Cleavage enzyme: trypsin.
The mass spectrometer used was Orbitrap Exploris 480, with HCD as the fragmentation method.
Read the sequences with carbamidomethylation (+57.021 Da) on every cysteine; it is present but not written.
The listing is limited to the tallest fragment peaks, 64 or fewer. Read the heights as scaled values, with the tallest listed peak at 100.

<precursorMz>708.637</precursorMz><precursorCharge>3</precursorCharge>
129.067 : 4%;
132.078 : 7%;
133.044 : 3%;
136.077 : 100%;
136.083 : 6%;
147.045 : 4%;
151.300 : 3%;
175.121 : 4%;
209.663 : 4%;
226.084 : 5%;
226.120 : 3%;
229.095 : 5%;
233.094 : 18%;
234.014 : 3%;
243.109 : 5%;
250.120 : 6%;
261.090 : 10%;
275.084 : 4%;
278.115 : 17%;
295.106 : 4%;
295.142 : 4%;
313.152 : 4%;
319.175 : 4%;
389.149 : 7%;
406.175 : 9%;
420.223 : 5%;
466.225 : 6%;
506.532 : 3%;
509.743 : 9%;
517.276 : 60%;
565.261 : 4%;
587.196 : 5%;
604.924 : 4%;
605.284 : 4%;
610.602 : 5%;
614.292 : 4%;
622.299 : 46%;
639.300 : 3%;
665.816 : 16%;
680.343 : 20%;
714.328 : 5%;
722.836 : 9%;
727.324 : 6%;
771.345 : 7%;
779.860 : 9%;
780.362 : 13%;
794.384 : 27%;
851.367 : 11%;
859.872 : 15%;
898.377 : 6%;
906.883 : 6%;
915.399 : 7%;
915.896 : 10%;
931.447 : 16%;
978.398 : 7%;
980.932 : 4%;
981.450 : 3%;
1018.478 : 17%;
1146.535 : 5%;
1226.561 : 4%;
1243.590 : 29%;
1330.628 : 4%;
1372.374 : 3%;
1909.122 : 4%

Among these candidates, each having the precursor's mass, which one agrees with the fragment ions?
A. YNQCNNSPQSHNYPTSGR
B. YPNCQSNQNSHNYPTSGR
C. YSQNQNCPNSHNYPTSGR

Choice A (YNQCNNSPQSHNYPTSGR).

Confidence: secure, 99%
Peak annotations:
ion	m/z
y1	175.121
y3	319.175
y4	420.223
y5	517.276
y6	680.343
y7	794.384
y8	931.447
y8++	466.225
y9	1018.478
y9++	509.743
y10	1146.535
y11	1243.590
y11++	622.299
y12	1330.628
y12++	665.816
y13++	722.836
y14++	779.860
y15++	859.872
y17++	980.932
b2	278.115
b3	406.175
y10-NH3++	565.261
y11-NH3	1226.561
y13-NH3++	714.328
y14-NH3++	771.345
y15-NH3++	851.367
y16-NH3++	915.399
b2-NH3	261.090
b3-NH3	389.149
a2	250.120
internal PQ	226.120
internal NN	229.095
internal NQ	243.109
internal CN	275.084
internal SPQ-H2O	295.142
internal SPQ	313.152
internal PQSHNY	727.324
immonium C(cam)	133.044
immonium Y	136.077
y14++ isotope	780.362
y16-NH3++ isotope	915.896